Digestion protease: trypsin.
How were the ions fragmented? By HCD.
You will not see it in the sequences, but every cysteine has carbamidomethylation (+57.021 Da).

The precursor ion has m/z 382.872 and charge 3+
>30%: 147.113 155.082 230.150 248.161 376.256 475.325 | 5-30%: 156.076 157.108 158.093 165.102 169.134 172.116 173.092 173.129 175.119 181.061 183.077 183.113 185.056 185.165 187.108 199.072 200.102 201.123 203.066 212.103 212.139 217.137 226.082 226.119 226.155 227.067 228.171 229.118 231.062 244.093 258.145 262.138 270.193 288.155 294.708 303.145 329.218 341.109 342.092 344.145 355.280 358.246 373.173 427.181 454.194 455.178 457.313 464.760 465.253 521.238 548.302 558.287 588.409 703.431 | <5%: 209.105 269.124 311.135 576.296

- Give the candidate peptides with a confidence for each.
  EAQDDLVKTK (prob. 99%)

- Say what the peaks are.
  147.113: y1
173.092: a2
183.077: b2-18
230.150: y2-18
248.161: y2
294.708: y5^2
311.135: b3-18
329.218: internal-VKT
344.145: internal-DDL
358.246: y3-18
376.256: y3
457.313: y4-18
464.760: y8-18^2
465.253: y8-17^2
475.325: y4
588.409: y5
703.431: y6

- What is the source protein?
  Ezrin (EZR, F7BPT4), residues 529 to 538.

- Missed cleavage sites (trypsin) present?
  The count is 1, after K8.